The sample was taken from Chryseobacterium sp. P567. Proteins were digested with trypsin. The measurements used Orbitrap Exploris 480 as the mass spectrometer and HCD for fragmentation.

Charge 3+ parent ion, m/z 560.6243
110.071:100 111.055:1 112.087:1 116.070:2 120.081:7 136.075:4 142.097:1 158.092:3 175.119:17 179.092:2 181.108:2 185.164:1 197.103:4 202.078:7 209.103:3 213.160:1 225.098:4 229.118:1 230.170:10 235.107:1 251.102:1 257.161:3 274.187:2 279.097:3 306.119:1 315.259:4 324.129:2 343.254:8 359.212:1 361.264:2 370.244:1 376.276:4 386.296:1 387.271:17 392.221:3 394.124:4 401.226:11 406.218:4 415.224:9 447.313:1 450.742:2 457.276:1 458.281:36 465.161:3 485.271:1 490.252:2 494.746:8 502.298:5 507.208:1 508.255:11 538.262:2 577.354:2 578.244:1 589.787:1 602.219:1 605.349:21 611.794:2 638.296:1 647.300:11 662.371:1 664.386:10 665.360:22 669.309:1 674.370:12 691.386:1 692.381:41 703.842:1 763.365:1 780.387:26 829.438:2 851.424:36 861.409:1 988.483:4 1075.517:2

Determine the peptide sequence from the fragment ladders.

The neutral mass calculated from the precursor m/z 560.6243 and charge 3+ is 1678.851 Da.

Reading the y ions from the C-terminus, with water plus a proton (19.018) as the start:
y1 175.119: +156.101 = R
y2 274.187: +99.068 = V
y3 387.271: +113.084 = L/I
y4 502.298: +115.027 = D
y5 665.360: +163.062 = Y
y6 780.387: +115.027 = D
y7 851.424: +71.037 = A
y8 988.483: +137.059 = H
y9 1075.517: +87.034 = S
Whole peptide (MH+) minus the last y ion: 604.34 = unidentified residues

From the N-terminus, the b series, with one proton (1.007) as its origin:
b1 343.254: +342.247 = L/I with the terminal +229.16
b2 458.281: +115.027 = tentatively D
b3 605.349: +147.068 = F
b4 692.381: +87.032 = S
b5 829.438: +137.057 = H

Reading, N- to C-terminus: (tmt)-L[115.027 Da]FSHADYDLVR (unresolved stretches are given as masses). Each L may be isoleucine.

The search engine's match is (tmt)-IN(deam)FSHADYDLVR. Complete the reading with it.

Gap 115.027 -> N(deam) (115.027)
Its calculated mass is 1678.852 Da, and the precursor gives 1678.851.

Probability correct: 99%
Fragment matches: y1 = 175.119; y2 = 274.187; y3 = 387.271; y4 = 502.298; y5 = 665.360; y6 = 780.387; y7 = 851.424; y8 = 988.483; y8 2+ = 494.746; y9 = 1075.517; y9 2+ = 538.262; y10 2+ = 611.794; y11 2+ = 669.309; b1 = 343.254; b2 = 458.281; b3 = 605.349; b4 = 692.381; b5 = 829.438; b5 2+ = 415.224; b6 2+ = 450.742; b7 2+ = 508.255; b8 2+ = 589.787; b9 2+ = 647.300; b10 2+ = 703.842; y1-NH3 = 158.092; y2-NH3 = 257.161; y3-NH3 = 370.244; y4-NH3 = 485.271; y6-NH3 = 763.365; b4-H2O = 674.370; b5-H2O 2+ = 406.218; b9-H2O 2+ = 638.296; a1 = 315.259; a3 = 577.354; a4 = 664.386; int HA-CO = 181.108; int LV-CO = 185.164; int SH-CO = 197.103; int HA = 209.103; int LV = 213.160; int SH = 225.098; int DL = 229.118; int FS = 235.107; int DY-CO = 251.102; int DY = 279.097; int HAD = 324.129; int DYD = 394.124; int ADYD = 465.161; int DYDL = 507.208; Imm-H = 110.071; Imm-R-NH3 = 112.087; Imm-F = 120.081; Imm-Y = 136.075; tag ion = 230.170